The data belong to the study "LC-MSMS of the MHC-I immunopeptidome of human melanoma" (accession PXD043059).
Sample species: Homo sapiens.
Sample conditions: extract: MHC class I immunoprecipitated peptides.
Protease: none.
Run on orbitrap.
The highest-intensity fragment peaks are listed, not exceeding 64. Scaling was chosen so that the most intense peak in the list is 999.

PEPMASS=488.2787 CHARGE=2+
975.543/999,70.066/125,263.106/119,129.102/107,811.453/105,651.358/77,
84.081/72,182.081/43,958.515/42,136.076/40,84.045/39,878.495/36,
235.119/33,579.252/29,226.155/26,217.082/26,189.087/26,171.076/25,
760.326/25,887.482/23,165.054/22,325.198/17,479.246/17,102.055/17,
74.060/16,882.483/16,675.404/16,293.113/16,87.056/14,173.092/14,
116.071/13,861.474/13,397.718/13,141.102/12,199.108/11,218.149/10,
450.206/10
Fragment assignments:
mz,ion
116.071,y1
173.092,y2
651.358,y6
325.198,b3
675.404,b6
887.482,y8-NH3
141.102,a2
975.543,precursor
70.066,immonium P
84.045,immonium Q-NH3
Call: APRPPRQGP
Match confidence: 90%
PTMs: none
Precursor mass error: +1.9 ppm
Share of listed intensity explained: 59%
Bond coverage: 4 of 8
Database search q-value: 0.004
From protein: UBX domain-containing protein 6 (UBXN6, Q9BZV1)
Position in protein: 40-48
Order not shown by the fragments: A1-R3, P4-R6